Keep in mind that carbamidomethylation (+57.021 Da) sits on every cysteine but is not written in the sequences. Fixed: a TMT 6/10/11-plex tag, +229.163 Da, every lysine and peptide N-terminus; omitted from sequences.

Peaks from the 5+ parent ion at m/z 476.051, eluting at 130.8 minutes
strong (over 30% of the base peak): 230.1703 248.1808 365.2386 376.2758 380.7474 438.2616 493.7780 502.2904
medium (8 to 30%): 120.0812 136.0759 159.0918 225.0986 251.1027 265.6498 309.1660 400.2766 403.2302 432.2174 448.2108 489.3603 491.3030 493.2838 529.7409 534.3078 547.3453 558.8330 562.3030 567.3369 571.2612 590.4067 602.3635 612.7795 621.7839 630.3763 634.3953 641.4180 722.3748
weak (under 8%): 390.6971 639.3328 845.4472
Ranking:
1. DYSHYYTTIQDLRDK [0.99]
PTMs: only the fixed ones; Molecular formula: C101[13C]8H164N24[15N]2O33; Calculated mass: 2375.2163 Da; Explained intensity: 58%; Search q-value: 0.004; Protein match: Keratin, type I cytoskeletal 19 (KRT19, P08727); Location: 126-140; Measured neutral mass: 2375.219 Da; Order taken from the database: D1-Y5, L12-R13
Assignments: y4²⁺ 380.7474, y6²⁺ 502.2904, y1 376.2758, whole tag 230.1703, y6-NH3²⁺ 493.7780, y5²⁺ 438.2616, int YS 251.1027, immonium Y 136.0759, y7²⁺ 558.8330, y2 491.3030, b7-H2O²⁺ 571.2612, int SH 225.0986, b5²⁺ 448.2108, b6²⁺ 529.7409, y6-H2O²⁺ 493.2838, y3-NH3 630.3763, b8-H2O²⁺ 621.7839

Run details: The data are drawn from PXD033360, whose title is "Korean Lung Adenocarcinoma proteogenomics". Sample origin: Homo sapiens. Sample conditions: material: lung tissue; clinical group: never-smoker lung adenocarcinoma without EGFR or ALK alteration; extract: tryptic peptides, high-pH reversed-phase fraction, global proteome; fraction: 17. Digestion enzyme: trypsin. How were the spectra acquired? On Q Exactive, using HCD.